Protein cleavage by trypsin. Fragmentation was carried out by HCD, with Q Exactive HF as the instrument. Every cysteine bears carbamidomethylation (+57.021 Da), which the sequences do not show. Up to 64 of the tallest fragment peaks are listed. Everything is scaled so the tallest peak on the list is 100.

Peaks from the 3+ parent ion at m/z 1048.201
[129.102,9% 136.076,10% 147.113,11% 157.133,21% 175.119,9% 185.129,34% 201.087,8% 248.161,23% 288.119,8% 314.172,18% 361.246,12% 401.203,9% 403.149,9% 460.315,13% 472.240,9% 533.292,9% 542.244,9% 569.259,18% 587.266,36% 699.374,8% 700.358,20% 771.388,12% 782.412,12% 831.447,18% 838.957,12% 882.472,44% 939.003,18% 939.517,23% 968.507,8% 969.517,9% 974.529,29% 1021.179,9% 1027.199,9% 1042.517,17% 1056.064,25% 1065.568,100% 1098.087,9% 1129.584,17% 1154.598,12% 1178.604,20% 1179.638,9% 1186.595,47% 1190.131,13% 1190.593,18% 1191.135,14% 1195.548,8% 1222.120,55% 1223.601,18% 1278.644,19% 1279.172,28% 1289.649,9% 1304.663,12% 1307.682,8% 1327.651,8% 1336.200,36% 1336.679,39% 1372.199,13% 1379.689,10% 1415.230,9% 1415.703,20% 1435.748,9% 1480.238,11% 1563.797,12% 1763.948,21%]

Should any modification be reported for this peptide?
Yes. On the peptide: oxidation on M10.

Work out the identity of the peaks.
129.102 (y1-H2O), 136.076 (immonium Y), 147.113 (y1), 157.133 (a2), 185.129 (b2), 201.087 (AE internal), 248.161 (y2), 288.119 (AES internal), 314.172 (b3), 361.246 (y3), 401.203 (b4), 403.149 (ESAD internal), 460.315 (y4), 472.240 (b5), 533.292 (y10^2), 569.259 (b6-H2O), 587.266 (b6), 700.358 (b7), 771.388 (b8), 782.412 (y14^2), 831.447 (y8), 838.957 (y15^2), 882.472 (y16^2), 939.003 (y17^2), 968.507 (y9), 969.517 (y9 M+1), 974.529 (y18^2), 1042.517 (precursor-NH3^3), 1056.064 (y19^2), 1065.568 (y10), 1129.584 (y20^2), 1154.598 (y21-CH4SO^2), 1186.595 (y21^2), 1195.548 (b11), 1222.120 (y22^2), 1278.644 (y23^2), 1327.651 (y24-NH3^2), 1336.200 (y24^2), 1415.230 (y26^2), 1435.748 (y13), 1563.797 (y14), 1763.948 (y16)

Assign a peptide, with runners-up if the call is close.
- LAESADLANM[Oxidation]YAISLQEQLPHGAQDVITK - firm

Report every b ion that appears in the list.
b2, b3, b4, b5, b6, b7, b8 and b11.

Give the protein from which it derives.
Putative apolipoprotein A-IV-like (LOC118312721, A0A2U9AXK0), residues 67 to 95.

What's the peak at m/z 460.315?
The peak at m/z 460.315 is the ion y4, which here means the last 4 residues (VITK), charge 1+.

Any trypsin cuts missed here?
There are none.